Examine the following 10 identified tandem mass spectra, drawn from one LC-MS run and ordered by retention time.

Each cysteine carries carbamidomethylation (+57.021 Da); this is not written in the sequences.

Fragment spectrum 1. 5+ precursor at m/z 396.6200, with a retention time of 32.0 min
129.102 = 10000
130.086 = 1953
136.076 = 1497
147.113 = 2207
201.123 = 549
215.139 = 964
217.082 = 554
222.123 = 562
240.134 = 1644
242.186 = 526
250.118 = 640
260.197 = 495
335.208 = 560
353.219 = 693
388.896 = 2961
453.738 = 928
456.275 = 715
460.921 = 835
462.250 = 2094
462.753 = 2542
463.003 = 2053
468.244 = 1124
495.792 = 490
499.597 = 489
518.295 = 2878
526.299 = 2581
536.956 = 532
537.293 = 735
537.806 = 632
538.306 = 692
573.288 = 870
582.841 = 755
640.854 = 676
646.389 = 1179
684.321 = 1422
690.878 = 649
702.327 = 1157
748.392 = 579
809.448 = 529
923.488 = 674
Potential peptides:
#1 LEKLDTDLKNYKGNSIK: 90%
Modified residues: none | Molecular formula: C87H147N23O29 | Mass error: -5.0 ppm | Backbone bonds with an ion: 11 of 16 | Order taken from the database: L1-K3, T6-D7, G13-S15
Fragment annotation: 129.102 y1-H2O, 130.086 y1-NH3, 136.076 imm. Y, 147.113 y1, 201.123 internal SI, 215.139 a2, 217.082 internal DT, 242.186 y2-H2O, 260.197 y2, 353.219 b3-H2O, 388.896 y10^3+, 453.738 y8-NH3^2+, 460.921 y12^3+, 462.250 y8^2+, 518.295 y5, 526.299 y9^2+, 536.956 y14^3+, 537.293 y14^3+ 13C, 582.841 y10^2+, 646.389 y6, 690.878 y12^2+, 748.392 y13^2+, 809.448 y7, 923.488 y8

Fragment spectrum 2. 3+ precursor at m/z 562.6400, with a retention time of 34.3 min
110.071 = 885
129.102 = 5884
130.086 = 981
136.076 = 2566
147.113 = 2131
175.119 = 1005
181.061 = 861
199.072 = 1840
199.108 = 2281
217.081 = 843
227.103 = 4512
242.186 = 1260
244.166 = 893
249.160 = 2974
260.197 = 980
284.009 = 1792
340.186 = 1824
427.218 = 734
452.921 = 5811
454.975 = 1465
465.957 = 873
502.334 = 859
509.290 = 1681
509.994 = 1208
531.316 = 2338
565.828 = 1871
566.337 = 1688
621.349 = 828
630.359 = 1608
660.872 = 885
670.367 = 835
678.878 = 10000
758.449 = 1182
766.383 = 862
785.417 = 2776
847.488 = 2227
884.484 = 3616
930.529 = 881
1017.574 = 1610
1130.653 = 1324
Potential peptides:
#1 ESLPELSTAQQNKLK: 99%
Modified residues: none | Molecular formula: C72H124N20O26 | Mass error: -0.8 ppm | Backbone bonds with an ion: 10 of 14 | Order taken from the database: E1-S2, T8-A9, N12-K13
Fragment annotation: 129.102 y1-H2O, 130.086 y1-NH3, 147.113 y1, 199.072 b2-H2O, 217.081 b2, 242.186 y2-H2O, 260.197 y2, 340.186 internal LPE, 427.218 b4, 452.921 y12^3+, 502.334 y4, 509.290 y9^2+, 565.828 y10^2+, 621.349 y11-H2O^2+, 630.359 y11^2+, 670.367 y12-NH3^2+, 678.878 y12^2+, 758.449 y6, 930.529 y8, 1017.574 y9, 1130.653 y10

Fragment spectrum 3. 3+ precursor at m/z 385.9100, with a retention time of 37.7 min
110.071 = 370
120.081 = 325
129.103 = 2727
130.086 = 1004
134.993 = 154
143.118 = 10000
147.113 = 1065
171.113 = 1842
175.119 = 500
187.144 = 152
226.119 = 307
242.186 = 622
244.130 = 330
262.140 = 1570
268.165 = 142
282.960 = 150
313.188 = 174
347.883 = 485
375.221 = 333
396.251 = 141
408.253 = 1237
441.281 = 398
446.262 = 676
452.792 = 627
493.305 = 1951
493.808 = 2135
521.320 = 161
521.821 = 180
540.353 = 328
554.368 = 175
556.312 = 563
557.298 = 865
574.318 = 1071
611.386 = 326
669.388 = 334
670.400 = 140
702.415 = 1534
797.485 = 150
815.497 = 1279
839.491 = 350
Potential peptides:
#1 GIGILKQAIDK: 99%
Modified residues: none | Molecular formula: C52H94N14O15 | Mass error: +5.1 ppm | Backbone bonds with an ion: 8 of 10 | Order taken from the database: G1-I2, G3-I4
Fragment annotation: 129.103 y1-H2O, 130.086 y1-NH3, 143.118 a2, 147.113 y1, 171.113 b2, 242.186 internal LK, 244.130 y2-H2O, 262.140 y2, 313.188 internal QAI, 375.221 y3, 408.253 y7^2+, 441.281 internal LKQA, 446.262 y4, 493.305 y9^2+, 493.808 y9^2+ 13C, 556.312 y5-H2O, 557.298 y5-NH3, 574.318 y5, 702.415 y6, 797.485 y7-H2O, 815.497 y7

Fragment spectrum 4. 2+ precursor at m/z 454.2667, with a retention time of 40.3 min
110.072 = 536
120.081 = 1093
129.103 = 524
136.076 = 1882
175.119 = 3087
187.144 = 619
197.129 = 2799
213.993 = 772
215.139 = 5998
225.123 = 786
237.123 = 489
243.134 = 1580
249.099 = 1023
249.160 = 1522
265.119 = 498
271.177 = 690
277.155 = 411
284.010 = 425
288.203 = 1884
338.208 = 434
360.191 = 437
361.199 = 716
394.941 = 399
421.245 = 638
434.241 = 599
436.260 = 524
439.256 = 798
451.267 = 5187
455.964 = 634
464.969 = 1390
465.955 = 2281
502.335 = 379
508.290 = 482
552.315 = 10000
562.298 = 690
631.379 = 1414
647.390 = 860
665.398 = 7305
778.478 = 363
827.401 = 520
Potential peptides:
#1 Q[Deamidated]LLTYIR: 99%
Modified residues: deamidation on Q1 | Molecular formula: C42H70N10O12 | Mass error: +1.5 ppm | Backbone bonds with an ion: 6 of 6 | Order taken from the database: none
Fragment annotation: 136.076 imm. Y, 175.119 y1, 215.139 a2, 225.123 b2-H2O, 237.123 internal TY-CO, 243.134 b2, 249.160 internal YI-CO, 265.119 internal TY, 271.177 y2-NH3, 277.155 internal YI, 288.203 y2, 338.208 b3-H2O, 434.241 y3-NH3, 439.256 b4-H2O, 451.267 y3, 552.315 y4, 647.390 y5-H2O, 665.398 y5, 778.478 y6

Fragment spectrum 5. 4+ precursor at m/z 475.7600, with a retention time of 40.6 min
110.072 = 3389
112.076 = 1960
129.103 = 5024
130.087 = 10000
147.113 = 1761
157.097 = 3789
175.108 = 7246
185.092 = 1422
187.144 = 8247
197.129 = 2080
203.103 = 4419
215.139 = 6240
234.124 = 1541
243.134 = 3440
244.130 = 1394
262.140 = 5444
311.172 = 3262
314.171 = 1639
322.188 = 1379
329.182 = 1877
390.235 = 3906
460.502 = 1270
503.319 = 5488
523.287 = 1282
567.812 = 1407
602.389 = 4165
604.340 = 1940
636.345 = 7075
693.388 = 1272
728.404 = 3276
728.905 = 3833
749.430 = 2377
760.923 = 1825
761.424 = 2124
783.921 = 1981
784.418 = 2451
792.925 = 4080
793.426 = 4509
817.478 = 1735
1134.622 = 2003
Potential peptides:
#1 TTIEAIHGLM[Oxidation]SQVIKDK: 99%
Modified residues: oxidation on M10 | Molecular formula: C82H142N22O27S | Mass error: -1.4 ppm | Backbone bonds with an ion: 11 of 16 | Order taken from the database: A5-I6, G8-M10, S11-Q12
Fragment annotation: 110.072 imm. H, 129.103 y1-H2O, 130.087 y1-NH3, 147.113 y1, 175.108 a2, 185.092 b2-H2O, 187.144 internal TI-CO, 197.129 internal TI-H2O, 203.103 b2, 215.139 internal TI, 243.134 internal IE, 244.130 y2-H2O, 262.140 y2, 314.171 internal IEA, 322.188 internal AIH, 390.235 y3, 503.319 y4, 567.812 y10^2+, 602.389 y5, 604.340 y11-CH4SO^2+, 636.345 y11^2+, 728.404 y13^2+, 728.905 y13^2+ 13C, 760.923 y14-CH4SO^2+, 761.424 y14-CH4SO^2+ 13C, 783.921 y14-H2O^2+, 784.418 y14-NH3^2+, 792.925 y14^2+, 793.426 y14^2+ 13C, 817.478 y7, 1134.622 y10

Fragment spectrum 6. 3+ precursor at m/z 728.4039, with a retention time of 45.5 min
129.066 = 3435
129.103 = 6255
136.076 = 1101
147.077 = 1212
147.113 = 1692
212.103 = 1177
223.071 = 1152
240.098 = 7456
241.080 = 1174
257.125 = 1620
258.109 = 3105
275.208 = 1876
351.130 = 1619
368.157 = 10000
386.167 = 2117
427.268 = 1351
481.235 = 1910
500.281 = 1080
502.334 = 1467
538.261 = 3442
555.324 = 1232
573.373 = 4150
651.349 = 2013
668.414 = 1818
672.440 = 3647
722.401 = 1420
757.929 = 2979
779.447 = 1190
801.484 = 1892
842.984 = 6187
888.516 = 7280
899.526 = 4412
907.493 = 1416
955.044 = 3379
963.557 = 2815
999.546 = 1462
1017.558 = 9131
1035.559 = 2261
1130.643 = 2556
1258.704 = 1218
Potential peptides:
#1 EQQLGLKQQIESEVANLKK: 99%
Modified residues: none | Molecular formula: C94H163N27O32 | Mass error: -2.7 ppm | Backbone bonds with an ion: 14 of 18 | Order taken from the database: E1-Q2, G5-L6, K7-Q8, N16-L17
Fragment annotation: 129.103 y1-H2O, 147.113 y1, 240.098 b2-H2O, 241.080 b2-NH3, 257.125 internal QQ, 258.109 b2, 275.208 y2, 368.157 b3-H2O, 386.167 b3, 427.268 internal GLKQ, 500.281 y9-H2O^2+, 502.334 y4, 538.261 b5-H2O, 573.373 y5, 651.349 b6-H2O, 672.440 y6, 722.401 p-H2O^3+, 757.929 y13^2+, 779.447 b7-H2O, 801.484 y7, 842.984 y15^2+, 888.516 y8, 899.526 y16^2+, 907.493 b8-H2O, 955.044 y17-NH3^2+, 963.557 y17^2+, 999.546 y9-H2O, 1017.558 y9, 1035.559 b9-H2O, 1130.643 y10, 1258.704 y11

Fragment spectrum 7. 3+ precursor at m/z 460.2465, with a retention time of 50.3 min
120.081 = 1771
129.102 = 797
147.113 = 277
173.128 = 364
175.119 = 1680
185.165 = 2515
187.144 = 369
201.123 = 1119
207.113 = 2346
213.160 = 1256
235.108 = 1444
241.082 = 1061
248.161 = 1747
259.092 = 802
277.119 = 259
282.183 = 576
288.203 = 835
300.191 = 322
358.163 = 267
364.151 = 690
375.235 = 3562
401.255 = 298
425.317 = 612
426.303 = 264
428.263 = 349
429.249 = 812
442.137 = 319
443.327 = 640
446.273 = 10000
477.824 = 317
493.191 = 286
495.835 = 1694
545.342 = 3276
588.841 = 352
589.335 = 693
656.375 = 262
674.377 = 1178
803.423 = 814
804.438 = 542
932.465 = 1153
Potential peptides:
#1 VISFEEQ[Deamidated]VASIR: 99%
Modified residues: deamidation on Q7 | Molecular formula: C61H99N15O21 | Mass error: +2.7 ppm | Backbone bonds with an ion: 10 of 11 | Order taken from the database: V1-I2
Fragment annotation: 120.081 imm. F, 173.128 internal IS-CO, 175.119 y1, 185.165 a2, 201.123 internal IS, 207.113 internal SF-CO, 213.160 b2, 235.108 internal SF, 241.082 internal EE-H2O, 259.092 internal EE, 277.119 internal FE, 282.183 b3-H2O, 288.203 y2, 300.191 b3, 358.163 internal EQ[Deamidated]V, 364.151 internal SFE, 375.235 y3, 428.263 y4-H2O, 429.249 b4-H2O, 446.273 y4, 493.191 internal SFEE, 545.342 y5, 656.375 y6-H2O, 674.377 y6, 803.423 y7, 932.465 y8

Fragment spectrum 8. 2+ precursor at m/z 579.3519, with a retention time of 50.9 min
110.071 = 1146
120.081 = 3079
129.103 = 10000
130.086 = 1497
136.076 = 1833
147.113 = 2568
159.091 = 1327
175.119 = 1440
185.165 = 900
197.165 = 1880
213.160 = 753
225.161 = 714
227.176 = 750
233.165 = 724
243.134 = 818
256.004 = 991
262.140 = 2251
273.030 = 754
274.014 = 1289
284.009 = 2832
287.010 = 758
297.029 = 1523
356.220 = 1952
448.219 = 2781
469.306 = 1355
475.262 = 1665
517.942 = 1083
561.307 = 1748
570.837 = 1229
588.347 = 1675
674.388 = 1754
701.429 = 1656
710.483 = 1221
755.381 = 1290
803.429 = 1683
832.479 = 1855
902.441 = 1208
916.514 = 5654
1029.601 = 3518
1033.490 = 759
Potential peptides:
#1 KLLELLWN[Deamidated]K: 99%
Modified residues: deamidation on N8 | Molecular formula: C56H92N12O14 | Mass error: +3.2 ppm | Backbone bonds with an ion: 8 of 8 | Order taken from the database: none
Fragment annotation: 129.103 y1-H2O, 130.086 y1-NH3, 147.113 y1, 159.091 imm. W, 225.161 b2-NH3, 262.140 y2, 356.220 internal LLE, 448.219 y3, 469.306 internal LLEL, 561.307 y4, 570.837 p-NH3^2+, 674.388 y5, 710.483 b6, 803.429 y6, 916.514 y7, 1029.601 y8

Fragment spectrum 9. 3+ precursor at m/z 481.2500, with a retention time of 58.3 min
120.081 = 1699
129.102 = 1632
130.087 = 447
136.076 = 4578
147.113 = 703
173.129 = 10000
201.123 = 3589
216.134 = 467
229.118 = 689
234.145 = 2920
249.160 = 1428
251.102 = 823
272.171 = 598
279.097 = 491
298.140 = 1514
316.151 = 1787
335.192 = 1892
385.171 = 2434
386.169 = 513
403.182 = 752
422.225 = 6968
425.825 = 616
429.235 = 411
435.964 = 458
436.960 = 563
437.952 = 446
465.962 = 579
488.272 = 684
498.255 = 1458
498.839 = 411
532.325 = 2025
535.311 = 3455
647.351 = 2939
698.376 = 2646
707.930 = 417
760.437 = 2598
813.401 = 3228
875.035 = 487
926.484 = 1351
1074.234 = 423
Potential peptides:
#1 SIN[Deamidated]SILDYISTSK: 90%
Modified residues: deamidation on N3 | Molecular formula: C63H104N14O24 | Mass error: -4.6 ppm | Backbone bonds with an ion: 11 of 12 | Order taken from the database: S1-I2
Fragment annotation: 129.102 y1-H2O, 130.087 y1-NH3, 136.076 imm. Y, 147.113 y1, 173.129 a2, 201.123 b2, 216.134 y2-H2O, 229.118 internal IN[Deamidated], 234.145 y2, 251.102 internal DY-CO, 279.097 internal DY, 298.140 b3-H2O, 316.151 b3, 335.192 y3, 385.171 b4-H2O, 403.182 b4, 422.225 y4, 429.235 internal IN[Deamidated]SI, 498.255 b5-H2O, 535.311 y5, 698.376 y6, 813.401 y7, 926.484 y8

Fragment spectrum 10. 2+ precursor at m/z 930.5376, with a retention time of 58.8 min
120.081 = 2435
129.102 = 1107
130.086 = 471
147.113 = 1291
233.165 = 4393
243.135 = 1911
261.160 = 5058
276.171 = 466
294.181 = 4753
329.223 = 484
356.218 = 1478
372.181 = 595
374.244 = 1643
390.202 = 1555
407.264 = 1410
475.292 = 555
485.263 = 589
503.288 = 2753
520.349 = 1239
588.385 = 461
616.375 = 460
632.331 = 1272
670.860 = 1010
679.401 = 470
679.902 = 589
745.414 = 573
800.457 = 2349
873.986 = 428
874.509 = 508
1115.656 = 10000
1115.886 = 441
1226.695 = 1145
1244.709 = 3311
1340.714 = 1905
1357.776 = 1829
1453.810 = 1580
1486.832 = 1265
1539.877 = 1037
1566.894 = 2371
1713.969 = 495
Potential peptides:
#1 LFLELEPQVRDIIFK: 99%
Modified residues: none | Molecular formula: C89H142N20O23 | Mass error: +2.7 ppm | Backbone bonds with an ion: 10 of 14 | Order taken from the database: P7-D11
Fragment annotation: 120.081 imm. F, 129.102 y1-H2O, 130.086 y1-NH3, 147.113 y1, 233.165 a2, 243.135 internal LE, 261.160 b2, 276.171 y2-H2O, 294.181 y2, 356.218 internal LEL, 374.244 b3, 390.202 internal FLE, 407.264 y3, 475.292 a4, 485.263 internal LELE, 503.288 b4, 520.349 y4, 616.375 b5, 670.860 b11^2+, 679.401 y11^2+, 679.902 y11^2+ 13C, 745.414 b6, 800.457 y13^2+, 873.986 y14^2+, 1115.656 y9, 1226.695 y10-H2O, 1244.709 y10, 1340.714 b11, 1357.776 y11, 1453.810 b12, 1486.832 y12, 1566.894 b13, 1713.969 b14

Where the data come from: The specimen is from Homo sapiens. Proteins were cut into peptides with trypsin. MS2 fragmentation method: HCD.